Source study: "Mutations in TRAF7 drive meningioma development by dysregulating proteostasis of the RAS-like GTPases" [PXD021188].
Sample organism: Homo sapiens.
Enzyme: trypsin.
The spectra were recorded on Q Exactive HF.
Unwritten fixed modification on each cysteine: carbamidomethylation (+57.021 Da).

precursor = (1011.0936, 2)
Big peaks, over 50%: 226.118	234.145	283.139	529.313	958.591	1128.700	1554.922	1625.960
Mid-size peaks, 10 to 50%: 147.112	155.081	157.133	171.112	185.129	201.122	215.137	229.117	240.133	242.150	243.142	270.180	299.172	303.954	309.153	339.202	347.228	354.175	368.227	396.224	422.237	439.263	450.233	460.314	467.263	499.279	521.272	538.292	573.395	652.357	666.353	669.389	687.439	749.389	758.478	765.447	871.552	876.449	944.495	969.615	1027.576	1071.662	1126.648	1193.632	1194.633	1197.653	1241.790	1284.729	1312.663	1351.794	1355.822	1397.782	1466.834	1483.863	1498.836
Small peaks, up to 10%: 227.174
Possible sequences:
1) GPQLAAQNLGISLANLLLSK: very high, 99%
Molecular formula: C90H157N25O27 | Error: +2.3 ppm | Matched intensity: 70% | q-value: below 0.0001 | Protein match: Porphobilinogen deaminase (HMBS, P08397) | Residues: 326-345 | Organism: Homo sapiens | Precursor neutral mass: 2020.173 Da | Residues whose order the peaks leave open: G1-P2
Labelled peaks: 147.112 -> y1, 155.081 -> b2, 157.133 -> internal LA-CO, 171.112 -> internal LG, 185.129 -> internal LA, 201.122 -> internal IS, 226.118 -> internal PQ, 227.174 -> internal LL, 234.145 -> y2, 242.150 -> internal QL, 283.139 -> b3, 299.172 -> internal LAN, 339.202 -> internal PQL, 347.228 -> y3, 368.227 -> a4, 396.224 -> b4, 439.263 -> a5, 450.233 -> b5-NH3, 460.314 -> y4, 467.263 -> b5, 521.272 -> b6-NH3, 538.292 -> b6, 573.395 -> y5, 666.353 -> b7, 687.439 -> y6, 758.478 -> y7, 871.552 -> y8, 876.449 -> b9-NH3, 958.591 -> y9, 1071.662 -> y10, 1128.700 -> y11, 1241.790 -> y12, 1355.822 -> y13, 1466.834 -> y14-NH3, 1483.863 -> y14, 1554.922 -> y15, 1625.960 -> y16